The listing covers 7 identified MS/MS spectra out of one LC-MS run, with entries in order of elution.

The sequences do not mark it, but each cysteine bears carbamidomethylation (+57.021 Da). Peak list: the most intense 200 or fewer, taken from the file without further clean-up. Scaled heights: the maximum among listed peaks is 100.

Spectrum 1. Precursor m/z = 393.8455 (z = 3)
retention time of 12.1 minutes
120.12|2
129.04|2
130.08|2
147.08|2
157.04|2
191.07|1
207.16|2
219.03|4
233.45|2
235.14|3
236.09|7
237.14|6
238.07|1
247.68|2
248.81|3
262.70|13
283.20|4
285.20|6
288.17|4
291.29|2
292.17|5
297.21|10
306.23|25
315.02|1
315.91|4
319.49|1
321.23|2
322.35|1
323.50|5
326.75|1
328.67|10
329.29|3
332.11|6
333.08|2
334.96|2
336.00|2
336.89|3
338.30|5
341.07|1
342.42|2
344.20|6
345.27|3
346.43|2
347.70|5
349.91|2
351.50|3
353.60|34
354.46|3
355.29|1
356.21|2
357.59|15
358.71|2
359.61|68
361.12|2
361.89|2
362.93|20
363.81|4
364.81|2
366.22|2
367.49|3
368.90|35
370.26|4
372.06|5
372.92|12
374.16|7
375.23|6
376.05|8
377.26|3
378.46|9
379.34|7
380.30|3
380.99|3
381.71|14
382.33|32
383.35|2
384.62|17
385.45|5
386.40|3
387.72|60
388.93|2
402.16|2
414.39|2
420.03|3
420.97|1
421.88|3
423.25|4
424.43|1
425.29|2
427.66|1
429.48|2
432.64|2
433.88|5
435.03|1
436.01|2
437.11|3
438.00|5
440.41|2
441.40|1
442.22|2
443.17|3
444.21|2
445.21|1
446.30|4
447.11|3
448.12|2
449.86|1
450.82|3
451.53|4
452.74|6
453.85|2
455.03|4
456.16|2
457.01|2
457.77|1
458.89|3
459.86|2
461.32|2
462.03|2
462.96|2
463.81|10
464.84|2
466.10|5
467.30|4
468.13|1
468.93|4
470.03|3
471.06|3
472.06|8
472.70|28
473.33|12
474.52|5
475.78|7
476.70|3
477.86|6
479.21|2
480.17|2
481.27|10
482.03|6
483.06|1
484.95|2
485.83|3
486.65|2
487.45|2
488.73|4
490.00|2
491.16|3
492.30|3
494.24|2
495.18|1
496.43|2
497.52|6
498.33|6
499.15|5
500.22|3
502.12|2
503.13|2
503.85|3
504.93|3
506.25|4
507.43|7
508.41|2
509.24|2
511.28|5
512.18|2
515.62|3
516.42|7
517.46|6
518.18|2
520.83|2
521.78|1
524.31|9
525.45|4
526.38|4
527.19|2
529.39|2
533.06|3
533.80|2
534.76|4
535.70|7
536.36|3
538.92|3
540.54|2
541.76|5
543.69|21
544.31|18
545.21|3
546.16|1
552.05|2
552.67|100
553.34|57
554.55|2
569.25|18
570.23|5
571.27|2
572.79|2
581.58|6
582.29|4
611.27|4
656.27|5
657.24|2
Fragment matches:
- 552.67: b10++
- 368.90: b10+++
- 306.23: b6++
- 569.25: y5
- 262.70: b5++
- 297.21: b6-H2O++
- 328.67: y6++
- 524.31: b5
- 472.06: y4 or y9++
- 570.23: y5 M+1
- 525.45: b5 M+1
Rank 1: VHTGESPHVCG (confidence 99%)
Monoisotopic mass: 1178.5139 Da
Residues whose order the peaks leave open: V1-E5, P7-C10

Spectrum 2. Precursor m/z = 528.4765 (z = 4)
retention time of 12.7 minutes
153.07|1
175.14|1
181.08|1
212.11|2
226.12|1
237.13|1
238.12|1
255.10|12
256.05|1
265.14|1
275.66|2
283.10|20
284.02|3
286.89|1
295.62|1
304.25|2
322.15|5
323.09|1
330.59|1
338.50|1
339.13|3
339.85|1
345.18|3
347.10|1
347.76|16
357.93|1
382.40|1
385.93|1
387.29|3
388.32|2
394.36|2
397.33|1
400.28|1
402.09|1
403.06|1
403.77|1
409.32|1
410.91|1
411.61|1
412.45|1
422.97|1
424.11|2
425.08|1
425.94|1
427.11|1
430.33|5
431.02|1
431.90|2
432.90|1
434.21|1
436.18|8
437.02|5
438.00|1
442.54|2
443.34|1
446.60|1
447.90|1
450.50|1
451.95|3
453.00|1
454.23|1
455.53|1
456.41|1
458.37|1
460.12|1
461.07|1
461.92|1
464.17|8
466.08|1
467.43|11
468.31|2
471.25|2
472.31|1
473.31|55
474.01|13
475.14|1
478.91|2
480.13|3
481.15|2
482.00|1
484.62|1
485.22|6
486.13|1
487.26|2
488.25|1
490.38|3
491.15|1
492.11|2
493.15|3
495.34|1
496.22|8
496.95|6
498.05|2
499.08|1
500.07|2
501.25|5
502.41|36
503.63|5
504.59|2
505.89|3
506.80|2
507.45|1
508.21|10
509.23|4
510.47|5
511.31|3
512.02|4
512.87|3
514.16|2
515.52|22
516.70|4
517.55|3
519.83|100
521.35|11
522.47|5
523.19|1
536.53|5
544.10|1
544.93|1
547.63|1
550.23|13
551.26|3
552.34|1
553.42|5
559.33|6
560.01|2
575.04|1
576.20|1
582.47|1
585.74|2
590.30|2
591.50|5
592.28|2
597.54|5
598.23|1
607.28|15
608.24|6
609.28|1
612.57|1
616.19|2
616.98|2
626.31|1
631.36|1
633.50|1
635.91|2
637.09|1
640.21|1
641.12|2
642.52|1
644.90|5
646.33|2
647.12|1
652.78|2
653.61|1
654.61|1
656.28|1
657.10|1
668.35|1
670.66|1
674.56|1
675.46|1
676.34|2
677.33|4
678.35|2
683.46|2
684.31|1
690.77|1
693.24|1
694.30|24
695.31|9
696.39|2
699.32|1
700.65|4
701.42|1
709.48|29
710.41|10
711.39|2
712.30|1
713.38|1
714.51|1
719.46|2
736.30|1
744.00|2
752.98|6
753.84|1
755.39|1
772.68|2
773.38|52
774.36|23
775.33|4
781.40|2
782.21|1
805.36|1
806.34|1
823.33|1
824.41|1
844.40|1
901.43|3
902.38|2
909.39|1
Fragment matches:
- 473.31: b12+++
- 502.41: b13+++
- 709.48: b12++
- 694.30: y6
- 347.76: y6++
- 607.28: y5
- 550.23: y4
- 695.31: y6 M+1
- 436.18: y3
- 608.24: y5 M+1
- 322.15: y2
- 551.26: y4 M+1
- 676.34: y6-H2O
Rank 1: HGVSM(+15.99)KHYDCGESGNNFR (confidence 98%)
Monoisotopic mass: 2109.8745 Da
Residues whose order the peaks leave open: H1-E12, F17-R18

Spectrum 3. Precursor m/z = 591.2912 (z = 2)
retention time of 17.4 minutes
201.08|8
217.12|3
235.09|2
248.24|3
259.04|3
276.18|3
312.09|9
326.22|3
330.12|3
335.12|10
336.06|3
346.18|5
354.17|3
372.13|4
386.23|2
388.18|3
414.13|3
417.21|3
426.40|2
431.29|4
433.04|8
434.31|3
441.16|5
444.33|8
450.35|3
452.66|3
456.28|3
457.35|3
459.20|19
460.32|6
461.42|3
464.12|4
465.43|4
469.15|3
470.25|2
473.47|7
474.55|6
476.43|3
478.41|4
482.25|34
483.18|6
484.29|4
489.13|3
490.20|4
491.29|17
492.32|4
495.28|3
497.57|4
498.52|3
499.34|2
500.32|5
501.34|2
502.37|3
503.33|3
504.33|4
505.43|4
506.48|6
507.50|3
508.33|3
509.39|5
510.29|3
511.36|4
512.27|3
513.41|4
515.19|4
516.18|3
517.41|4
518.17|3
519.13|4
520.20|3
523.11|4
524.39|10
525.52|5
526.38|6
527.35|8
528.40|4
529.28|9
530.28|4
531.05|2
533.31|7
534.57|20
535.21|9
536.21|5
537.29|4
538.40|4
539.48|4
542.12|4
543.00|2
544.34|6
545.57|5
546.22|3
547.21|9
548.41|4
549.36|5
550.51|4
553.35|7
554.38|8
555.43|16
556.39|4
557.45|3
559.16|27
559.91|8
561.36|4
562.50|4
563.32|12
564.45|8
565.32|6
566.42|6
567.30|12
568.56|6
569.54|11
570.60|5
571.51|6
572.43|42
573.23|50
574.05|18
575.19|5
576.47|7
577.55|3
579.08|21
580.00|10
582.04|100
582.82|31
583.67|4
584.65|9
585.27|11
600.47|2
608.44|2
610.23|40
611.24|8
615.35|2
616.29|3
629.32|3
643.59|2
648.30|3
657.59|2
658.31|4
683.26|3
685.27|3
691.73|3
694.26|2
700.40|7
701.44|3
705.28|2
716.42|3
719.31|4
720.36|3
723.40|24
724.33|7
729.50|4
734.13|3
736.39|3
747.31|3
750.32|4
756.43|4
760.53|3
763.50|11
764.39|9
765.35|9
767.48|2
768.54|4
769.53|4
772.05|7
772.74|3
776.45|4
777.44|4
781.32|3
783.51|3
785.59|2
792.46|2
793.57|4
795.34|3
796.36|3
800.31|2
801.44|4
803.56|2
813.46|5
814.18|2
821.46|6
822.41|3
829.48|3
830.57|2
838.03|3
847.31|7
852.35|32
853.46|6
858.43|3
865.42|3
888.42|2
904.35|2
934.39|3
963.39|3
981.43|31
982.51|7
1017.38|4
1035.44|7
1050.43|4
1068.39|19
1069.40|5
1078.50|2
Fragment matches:
- 582.04: parent-H2O++
- 572.43: b5
- 610.23: y5
- 482.25: y4
- 852.35: y7
- 981.43: y8
- 723.40: y6
- 1068.39: y9
- 459.20: b4
- 491.29: y8++
- 335.12: y3
- 535.21: y9++
- 312.09: b3-H2O
- 611.24: y5 M+1
- 201.08: b2
- 982.51: y8 M+1
- 700.40: b6
- 1035.44: b9
- 724.33: y6 M+1
- 853.46: y7 M+1
- 460.32: b4 M+1
- 483.18: y4 M+1
- 441.16: b4-H2O
- 1069.40: y9 M+1
- 1017.38: b9-H2O
- 934.39: b8
- 701.44: b6 M+1
- 330.12: b3
Rank 1: ISEEIQM(+15.99)STK (confidence 99%)
Monoisotopic mass: 1180.5646 Da
Residues whose order the peaks leave open: none

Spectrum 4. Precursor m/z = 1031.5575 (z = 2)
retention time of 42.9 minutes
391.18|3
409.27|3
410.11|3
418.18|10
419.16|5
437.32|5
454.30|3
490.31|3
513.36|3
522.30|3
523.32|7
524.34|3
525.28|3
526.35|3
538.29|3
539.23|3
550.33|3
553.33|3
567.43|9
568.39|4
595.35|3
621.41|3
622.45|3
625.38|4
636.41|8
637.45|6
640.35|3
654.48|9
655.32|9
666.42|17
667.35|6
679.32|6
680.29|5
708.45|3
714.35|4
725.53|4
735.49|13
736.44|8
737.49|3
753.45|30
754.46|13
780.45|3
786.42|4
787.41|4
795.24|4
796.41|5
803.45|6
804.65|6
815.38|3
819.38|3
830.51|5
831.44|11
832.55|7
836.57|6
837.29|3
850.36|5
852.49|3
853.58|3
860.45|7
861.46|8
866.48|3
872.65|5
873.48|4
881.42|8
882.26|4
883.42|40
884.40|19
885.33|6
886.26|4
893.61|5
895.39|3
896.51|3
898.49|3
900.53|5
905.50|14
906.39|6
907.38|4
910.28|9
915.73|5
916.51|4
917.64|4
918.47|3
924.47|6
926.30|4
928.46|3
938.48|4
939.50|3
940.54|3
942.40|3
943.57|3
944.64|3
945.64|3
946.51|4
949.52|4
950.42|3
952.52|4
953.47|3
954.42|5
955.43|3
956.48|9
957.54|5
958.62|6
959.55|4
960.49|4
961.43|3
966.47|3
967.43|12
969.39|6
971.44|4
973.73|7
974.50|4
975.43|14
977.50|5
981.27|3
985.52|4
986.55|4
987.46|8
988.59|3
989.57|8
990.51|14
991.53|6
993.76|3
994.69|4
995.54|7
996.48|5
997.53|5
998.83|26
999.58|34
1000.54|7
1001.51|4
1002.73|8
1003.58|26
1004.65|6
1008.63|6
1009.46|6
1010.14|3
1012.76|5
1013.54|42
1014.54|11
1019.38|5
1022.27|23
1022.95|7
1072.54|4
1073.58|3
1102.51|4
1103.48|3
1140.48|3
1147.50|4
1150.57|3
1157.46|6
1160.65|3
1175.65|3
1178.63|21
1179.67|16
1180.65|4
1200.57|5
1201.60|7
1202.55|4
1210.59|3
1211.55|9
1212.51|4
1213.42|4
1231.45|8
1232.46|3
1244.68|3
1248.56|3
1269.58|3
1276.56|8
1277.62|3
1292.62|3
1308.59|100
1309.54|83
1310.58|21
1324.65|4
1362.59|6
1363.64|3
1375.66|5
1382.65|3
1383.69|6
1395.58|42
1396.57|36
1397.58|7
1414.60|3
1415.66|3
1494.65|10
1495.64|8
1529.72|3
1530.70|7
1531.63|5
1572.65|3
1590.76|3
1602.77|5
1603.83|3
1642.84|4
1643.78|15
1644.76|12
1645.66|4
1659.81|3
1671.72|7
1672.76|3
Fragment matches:
- 1308.59: y12
- 1309.54: y12 M+1
- 1395.58: y13
- 883.42: y8
- 1396.57: y13 M+1
- 753.45: b7
- 1022.27: parent-H2O++
- 1178.63: b11
- 884.40: y8 M+1
- 666.42: b6
- 1179.67: b11 M+1
- 754.46: b7 M+1
- 735.49: b7-H2O
- 1494.65: y14
- 1211.55: y11
- 567.43: b5
- 1495.64: y14 M+1
- 667.35: b6 M+1
- 954.42: y9
- 437.32: b4-NH3
- 1212.51: y11 M+1
- 786.42: y7
- 568.39: b5 M+1
- 454.30: b4
- 955.43: y9 M+1
- 550.33: b5-NH3
- 1160.65: b11-H2O
Rank 1: LVQLLVSPPCAPPVM(+15.99)NGPR as its M+1 isotope (confidence 90%)
Monoisotopic mass: 2060.0911 Da
Residues whose order the peaks leave open: L1-L4, P9-C10, P13-R19

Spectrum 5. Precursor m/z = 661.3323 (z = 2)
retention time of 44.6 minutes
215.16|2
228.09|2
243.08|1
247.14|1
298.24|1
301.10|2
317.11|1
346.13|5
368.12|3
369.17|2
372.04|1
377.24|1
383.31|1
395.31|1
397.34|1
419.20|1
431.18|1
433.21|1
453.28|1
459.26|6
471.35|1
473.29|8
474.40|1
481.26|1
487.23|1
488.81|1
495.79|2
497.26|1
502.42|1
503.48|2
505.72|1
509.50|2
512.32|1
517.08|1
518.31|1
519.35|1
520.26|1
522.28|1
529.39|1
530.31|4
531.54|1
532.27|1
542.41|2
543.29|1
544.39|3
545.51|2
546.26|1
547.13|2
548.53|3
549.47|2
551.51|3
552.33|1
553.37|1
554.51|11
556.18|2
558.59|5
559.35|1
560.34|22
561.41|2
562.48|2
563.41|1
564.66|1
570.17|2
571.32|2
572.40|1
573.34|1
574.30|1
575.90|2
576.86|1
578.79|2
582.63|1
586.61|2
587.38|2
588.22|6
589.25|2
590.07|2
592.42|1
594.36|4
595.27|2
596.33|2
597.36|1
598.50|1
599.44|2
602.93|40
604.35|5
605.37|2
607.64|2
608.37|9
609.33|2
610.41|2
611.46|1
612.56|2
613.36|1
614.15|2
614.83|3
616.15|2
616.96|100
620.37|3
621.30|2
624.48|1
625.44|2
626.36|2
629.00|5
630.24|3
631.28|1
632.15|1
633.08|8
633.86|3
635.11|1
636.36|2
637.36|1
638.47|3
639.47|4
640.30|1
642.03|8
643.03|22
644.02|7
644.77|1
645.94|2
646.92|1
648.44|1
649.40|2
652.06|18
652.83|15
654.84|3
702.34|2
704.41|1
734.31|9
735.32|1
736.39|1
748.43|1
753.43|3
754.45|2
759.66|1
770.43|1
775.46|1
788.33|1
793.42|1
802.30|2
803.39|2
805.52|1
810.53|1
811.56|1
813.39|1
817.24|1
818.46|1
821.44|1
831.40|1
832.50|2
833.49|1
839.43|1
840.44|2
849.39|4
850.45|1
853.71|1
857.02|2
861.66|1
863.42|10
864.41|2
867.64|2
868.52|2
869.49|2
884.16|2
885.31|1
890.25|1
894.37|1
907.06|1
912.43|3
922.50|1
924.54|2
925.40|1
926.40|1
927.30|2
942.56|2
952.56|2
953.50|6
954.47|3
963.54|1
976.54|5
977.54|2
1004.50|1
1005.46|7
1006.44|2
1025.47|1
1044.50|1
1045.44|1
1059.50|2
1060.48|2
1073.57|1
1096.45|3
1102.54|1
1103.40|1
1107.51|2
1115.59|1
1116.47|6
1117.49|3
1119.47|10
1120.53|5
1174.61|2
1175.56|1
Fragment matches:
- 616.96: b10++
- 560.34: b9++ or a5
- 652.06: parent-H2O++
- 554.51: y9++
- 1119.47: b9
- 863.42: y7
- 734.31: y6
- 473.29: y4
- 1005.46: b8
- 588.22: b5
- 459.26: b4
- 976.54: y8
- 1120.53: b9 M+1
- 346.13: b3
- 849.39: b7
- 620.37: y5
- 1107.51: y9
- 702.34: b6
- 864.41: y7 M+1
- 589.25: b5 M+1
- 570.17: b5-H2O
- 1006.44: b8 M+1
- 977.54: y8 M+1
- 850.45: b7 M+1
- 735.32: y6 M+1
- 474.40: y4 M+1
Rank 1: DVMLENFRNLA (confidence 99%)
Monoisotopic mass: 1320.6496 Da
Residues whose order the peaks leave open: D1-V2

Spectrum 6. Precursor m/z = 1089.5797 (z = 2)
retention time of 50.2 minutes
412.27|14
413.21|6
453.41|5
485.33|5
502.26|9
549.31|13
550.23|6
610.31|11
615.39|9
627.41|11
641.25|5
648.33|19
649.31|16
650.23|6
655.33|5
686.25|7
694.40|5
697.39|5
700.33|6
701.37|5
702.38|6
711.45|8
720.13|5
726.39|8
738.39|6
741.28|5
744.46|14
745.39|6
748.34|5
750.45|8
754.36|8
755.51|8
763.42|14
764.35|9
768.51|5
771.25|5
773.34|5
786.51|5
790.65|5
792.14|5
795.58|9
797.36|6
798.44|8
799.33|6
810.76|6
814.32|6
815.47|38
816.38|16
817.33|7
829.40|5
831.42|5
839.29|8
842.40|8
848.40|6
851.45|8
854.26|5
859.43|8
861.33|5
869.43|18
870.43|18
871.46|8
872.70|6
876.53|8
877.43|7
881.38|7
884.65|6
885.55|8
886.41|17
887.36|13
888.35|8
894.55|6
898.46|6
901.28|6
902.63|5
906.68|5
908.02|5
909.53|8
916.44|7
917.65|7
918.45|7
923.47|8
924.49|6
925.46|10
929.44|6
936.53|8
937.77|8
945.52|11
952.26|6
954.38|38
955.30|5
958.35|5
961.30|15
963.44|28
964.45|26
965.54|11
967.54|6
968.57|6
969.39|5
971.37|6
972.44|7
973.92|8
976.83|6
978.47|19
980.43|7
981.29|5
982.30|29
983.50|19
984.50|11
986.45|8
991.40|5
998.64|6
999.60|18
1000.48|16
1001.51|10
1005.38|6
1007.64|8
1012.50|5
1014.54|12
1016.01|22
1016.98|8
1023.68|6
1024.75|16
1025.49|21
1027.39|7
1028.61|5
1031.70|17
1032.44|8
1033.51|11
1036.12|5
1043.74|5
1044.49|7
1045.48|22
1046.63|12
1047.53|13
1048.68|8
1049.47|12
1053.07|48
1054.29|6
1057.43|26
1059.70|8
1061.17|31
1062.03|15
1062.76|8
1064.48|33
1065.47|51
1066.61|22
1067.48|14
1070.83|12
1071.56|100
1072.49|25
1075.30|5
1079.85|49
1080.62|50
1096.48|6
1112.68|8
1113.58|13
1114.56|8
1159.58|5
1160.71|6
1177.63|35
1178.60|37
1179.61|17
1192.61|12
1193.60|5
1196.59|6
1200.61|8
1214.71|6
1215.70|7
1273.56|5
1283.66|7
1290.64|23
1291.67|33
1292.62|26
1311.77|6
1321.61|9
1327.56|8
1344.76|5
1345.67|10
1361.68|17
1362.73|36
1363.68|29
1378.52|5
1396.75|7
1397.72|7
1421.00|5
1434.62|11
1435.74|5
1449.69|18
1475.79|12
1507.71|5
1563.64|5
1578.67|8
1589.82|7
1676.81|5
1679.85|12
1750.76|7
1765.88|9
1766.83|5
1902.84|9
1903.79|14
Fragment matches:
- 1079.85: parent-H2O++
- 1177.63: y10
- 1064.48: y9
- 982.30: b9-H2O or y17++
- 963.44: y8
- 1290.64: y11
- 648.33: y5
- 869.43: b8-H2O
- 1031.70: y18++
- 1361.68: y12
- 412.27: y3
- 763.42: y6
- 549.31: y4
- 1113.58: b10
- 945.52: y8-H2O
- 1765.88: b16
- 1902.84: b17
- 795.58: y14++
- 876.53: y7
- 859.43: a8 or y7-NH3
- 798.44: b7-H2O
- 1114.56: b10 M+1
- 1397.72: b13-NH3
- 1589.82: y14
- 1396.75: b13-H2O
- 686.25: b6-NH3
- 1283.66: b12-H2O
- 1214.71: b11
- 550.23: y4 M+1
- 1196.59: b11-H2O
- 1096.48: b10-NH3
- 1766.83: b16 M+1
- 1159.58: y10-H2O
Rank 1: DVMLEN(+0.98)LALLTSLDVHHQK as its M+1 isotope (confidence 90%)
Monoisotopic mass: 2176.1198 Da
Residues whose order the peaks leave open: V2-E5, N6-L7, Q18-K19

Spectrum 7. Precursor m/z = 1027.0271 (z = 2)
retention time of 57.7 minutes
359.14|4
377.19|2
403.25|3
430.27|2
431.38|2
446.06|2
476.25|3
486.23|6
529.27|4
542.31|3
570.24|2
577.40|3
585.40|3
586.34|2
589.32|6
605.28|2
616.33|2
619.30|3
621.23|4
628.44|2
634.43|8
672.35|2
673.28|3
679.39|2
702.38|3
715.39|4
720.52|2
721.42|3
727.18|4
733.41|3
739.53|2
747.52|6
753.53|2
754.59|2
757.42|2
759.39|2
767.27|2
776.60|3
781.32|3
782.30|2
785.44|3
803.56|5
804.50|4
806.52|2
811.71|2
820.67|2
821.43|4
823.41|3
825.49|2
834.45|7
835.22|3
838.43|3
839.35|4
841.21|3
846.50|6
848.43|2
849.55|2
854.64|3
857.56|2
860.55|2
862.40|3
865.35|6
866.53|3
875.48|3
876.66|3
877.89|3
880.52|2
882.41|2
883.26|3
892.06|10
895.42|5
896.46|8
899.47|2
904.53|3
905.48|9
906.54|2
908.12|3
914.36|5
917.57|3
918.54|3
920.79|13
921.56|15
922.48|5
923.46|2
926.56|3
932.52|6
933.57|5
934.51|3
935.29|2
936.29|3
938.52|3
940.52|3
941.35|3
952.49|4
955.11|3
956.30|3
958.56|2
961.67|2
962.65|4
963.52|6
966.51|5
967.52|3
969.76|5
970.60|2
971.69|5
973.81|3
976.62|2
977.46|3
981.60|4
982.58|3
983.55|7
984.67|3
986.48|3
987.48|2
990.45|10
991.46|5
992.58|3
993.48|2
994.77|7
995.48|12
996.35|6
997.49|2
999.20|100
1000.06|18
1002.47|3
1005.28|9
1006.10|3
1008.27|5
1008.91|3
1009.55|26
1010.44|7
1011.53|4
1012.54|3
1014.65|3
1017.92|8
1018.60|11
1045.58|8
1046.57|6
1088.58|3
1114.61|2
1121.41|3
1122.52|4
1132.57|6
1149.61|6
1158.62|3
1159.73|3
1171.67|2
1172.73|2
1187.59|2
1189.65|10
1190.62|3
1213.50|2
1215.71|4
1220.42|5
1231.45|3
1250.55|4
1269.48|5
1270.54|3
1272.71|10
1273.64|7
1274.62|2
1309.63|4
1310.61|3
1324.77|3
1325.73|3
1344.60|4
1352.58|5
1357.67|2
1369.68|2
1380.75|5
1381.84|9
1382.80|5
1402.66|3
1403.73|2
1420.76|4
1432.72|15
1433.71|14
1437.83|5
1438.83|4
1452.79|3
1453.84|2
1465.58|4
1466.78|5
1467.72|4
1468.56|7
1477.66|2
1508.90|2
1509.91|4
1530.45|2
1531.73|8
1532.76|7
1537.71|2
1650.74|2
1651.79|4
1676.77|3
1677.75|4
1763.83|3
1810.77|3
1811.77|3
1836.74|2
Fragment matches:
- 1432.72: y13
- 1433.71: y13 M+1
- 1272.71: y12
- 990.45: b9-H2O
- 1045.58: y9
- 1273.64: y12 M+1
- 932.52: y8
- 589.32: y5
- 1046.57: y9 M+1
- 991.46: b9-H2O M+1
- 803.56: y7
- 895.42: b8
- 933.57: y8 M+1
- 621.23: b5
- 1250.55: b11
- 1215.71: y11
- 476.25: y4
- 1121.41: b10
- 1158.62: y10
- 838.43: b7
- 781.32: b6
- 1676.77: b15
- 702.38: y6
- 377.19: y3
Rank 1: DCFVVCGGILETILVETK (confidence 90%)
Monoisotopic mass: 2052.0272 Da
Residues whose order the peaks leave open: D1-V5, E16-K18

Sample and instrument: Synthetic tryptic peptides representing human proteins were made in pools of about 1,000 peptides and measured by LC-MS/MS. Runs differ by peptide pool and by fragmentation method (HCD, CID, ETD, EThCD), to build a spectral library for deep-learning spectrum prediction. Conditions of this sample: run type: standard; material: synthetic tryptic peptide pool. The measurements used Orbitrap Fusion ETD as the mass spectrometer and CID for fragmentation. The fragment scans are low resolution (about ±0.5 m/z). Origin: chemical peptide synthesis.